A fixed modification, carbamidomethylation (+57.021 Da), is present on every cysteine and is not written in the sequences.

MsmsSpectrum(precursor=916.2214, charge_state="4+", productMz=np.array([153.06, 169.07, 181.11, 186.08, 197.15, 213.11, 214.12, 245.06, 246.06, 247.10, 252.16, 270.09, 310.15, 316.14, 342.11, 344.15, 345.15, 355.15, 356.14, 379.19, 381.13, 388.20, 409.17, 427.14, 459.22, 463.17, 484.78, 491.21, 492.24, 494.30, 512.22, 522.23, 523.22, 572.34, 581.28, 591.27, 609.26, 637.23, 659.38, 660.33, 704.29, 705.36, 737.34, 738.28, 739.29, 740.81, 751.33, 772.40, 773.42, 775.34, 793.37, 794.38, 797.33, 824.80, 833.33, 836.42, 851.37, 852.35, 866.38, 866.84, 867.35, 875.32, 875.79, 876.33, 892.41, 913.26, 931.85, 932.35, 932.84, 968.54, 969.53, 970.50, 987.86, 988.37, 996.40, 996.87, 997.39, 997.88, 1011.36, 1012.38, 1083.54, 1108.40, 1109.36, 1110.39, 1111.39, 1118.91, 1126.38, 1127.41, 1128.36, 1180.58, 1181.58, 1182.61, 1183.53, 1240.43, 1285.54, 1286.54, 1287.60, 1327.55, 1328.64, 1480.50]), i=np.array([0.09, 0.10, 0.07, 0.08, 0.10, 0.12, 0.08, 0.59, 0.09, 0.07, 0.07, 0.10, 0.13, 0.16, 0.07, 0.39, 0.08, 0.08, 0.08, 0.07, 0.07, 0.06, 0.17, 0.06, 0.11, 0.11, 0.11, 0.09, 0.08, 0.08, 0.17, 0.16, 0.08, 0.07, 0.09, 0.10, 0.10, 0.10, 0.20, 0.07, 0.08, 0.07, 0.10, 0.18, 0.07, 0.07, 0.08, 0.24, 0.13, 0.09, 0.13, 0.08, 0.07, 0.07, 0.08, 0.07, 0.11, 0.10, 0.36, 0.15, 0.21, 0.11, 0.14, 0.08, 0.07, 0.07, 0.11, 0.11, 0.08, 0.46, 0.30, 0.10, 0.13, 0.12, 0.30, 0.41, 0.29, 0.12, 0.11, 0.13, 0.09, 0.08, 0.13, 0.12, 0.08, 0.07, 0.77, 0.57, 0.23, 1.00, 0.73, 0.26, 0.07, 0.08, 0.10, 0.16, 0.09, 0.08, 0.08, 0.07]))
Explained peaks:
1180.58,y12
1126.38,b10
1181.58,y12 M+1
1127.41,b10 M+1
968.54,y10
996.87,b18++
969.53,y10 M+1
772.40,y8
659.38,y7
738.28,b7
1109.36,b10-NH3 or b20-H2O++
773.42,y8 M+1
875.32,b16++
851.37,b8
931.85,b17++
459.22,y5
1011.36,b9
484.78,y10++
637.23,b6
609.26,a6
1083.54,y11
1108.40,b10-H2O
1327.55,y13
833.33,b8-H2O
186.08,a2
740.81,b13++
660.33,y7 M+1
739.29,b7 M+1
342.11,b3
1480.50,b13
572.34,y6
824.80,b15++
1118.91,b20++
388.20,y4
Call: NVQTGHTLCDPKEPATLEPM[+15.9949]VFPDPVISIAVAAK
Certainty: confident
Elemental formula: C162H261N41O51S2; Theoretical neutral mass: 3660.8532 Da; Bonds covered: 21 of 33; From protein: Elongation factor G 2 (fusA2, Q10W80); Neutral mass: 3660.856 Da; Stretches of unproven order: N1-Q3, T4-H6, P11-E13, P14-A15, P19-M20, P25-V26, V31-K34

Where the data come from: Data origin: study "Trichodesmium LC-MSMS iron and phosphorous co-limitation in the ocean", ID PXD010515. Taxonomy: Trichodesmium erythraeum IMS101. Sample details: strain: IMS101. Protein cleavage by trypsin. Which instrument? Orbitrap Fusion. Low-resolution MS/MS; allow 0.5 m/z on fragment masses.